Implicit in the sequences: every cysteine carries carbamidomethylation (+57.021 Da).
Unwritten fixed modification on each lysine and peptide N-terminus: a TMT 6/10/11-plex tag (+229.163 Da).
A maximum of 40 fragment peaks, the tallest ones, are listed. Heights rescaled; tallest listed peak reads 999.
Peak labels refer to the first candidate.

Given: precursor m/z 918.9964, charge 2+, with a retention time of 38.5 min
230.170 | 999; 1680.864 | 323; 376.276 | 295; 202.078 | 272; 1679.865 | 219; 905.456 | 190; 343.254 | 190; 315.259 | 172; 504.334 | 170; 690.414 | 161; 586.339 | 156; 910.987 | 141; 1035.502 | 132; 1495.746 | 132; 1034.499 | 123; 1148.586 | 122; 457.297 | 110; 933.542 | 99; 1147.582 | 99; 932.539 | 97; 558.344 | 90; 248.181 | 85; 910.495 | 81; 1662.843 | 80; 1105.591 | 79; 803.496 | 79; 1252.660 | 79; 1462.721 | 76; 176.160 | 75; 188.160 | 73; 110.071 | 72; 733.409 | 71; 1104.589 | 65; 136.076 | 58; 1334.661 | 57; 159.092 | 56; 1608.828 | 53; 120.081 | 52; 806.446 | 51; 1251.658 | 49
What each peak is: {"whole tag": 230.170, "y(1)": 376.276, "b(6)": 905.456, "b(1)": 343.254, "a(1)": 315.259, "y(2)": 504.334, "y(3)": 690.414, "b(3)": 586.339, "b(7) M+1": 1035.502, "b(7)": 1034.499, "b(8) M+1": 1148.586, "b(2)": 457.297, "y(5) M+1": 933.542, "b(8)": 1147.582, "y(5)": 932.539, "a(3)": 558.344, "y(7) M+1": 1105.591, "y(4)": 803.496, "b(4)": 733.409, "y(7)": 1104.589, "imm W": 159.092, "imm F": 120.081, "y(8)": 1251.658}
Plausible peptides:
1. INEFGDELWQK | 75%
2. LNEFGDELWQK | 25%
These differ only by I and L, which have the same mass.
Observed mass: 1835.978 Da

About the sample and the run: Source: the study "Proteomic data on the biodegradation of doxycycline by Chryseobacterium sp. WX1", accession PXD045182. Organism(s): Chryseobacterium sp. P567. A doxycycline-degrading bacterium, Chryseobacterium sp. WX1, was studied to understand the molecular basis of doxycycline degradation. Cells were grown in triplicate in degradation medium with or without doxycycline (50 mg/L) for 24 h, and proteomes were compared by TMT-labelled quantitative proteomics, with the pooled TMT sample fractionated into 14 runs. The sample: strain: WX1; material: cells; time: 24 h; medium: doxycycline degradation medium. Cleaved with trypsin. Instrument = Orbitrap Exploris 480; fragmentation = HCD.